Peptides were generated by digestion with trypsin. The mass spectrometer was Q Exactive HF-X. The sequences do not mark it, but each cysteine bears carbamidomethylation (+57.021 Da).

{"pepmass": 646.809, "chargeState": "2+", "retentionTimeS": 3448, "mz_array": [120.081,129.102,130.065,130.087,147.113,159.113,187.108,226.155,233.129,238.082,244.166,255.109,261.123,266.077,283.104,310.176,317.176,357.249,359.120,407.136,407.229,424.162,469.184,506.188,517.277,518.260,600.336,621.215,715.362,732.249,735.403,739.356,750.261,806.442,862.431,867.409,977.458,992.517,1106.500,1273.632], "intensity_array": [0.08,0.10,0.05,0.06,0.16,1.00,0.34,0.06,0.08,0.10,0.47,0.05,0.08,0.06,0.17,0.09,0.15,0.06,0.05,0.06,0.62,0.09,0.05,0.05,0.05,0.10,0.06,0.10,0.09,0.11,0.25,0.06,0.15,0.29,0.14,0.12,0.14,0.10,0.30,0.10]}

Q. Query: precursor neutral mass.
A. The value is 1291.603 Da, the product of (m/z − 1.00728) and 2.

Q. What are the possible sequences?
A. SVEDFDNEIPK
How sure: 90%

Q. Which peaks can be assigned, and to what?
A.
  159.113 a_2
  244.166 y_2
  187.108 b_2
  1106.500 y_9
  147.113 y_1
  977.458 y_8
  862.431 y_7
  129.102 y_1-H2O
  715.362 y_6
  120.081 imm. F
  226.155 y_2-H2O
  600.336 y_5
  357.249 y_3
  130.087 y_1-NH3
  359.120 int(DNE)
  506.188 int(FDNE)

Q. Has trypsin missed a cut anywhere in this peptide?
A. No site was missed.

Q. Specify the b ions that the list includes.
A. b2.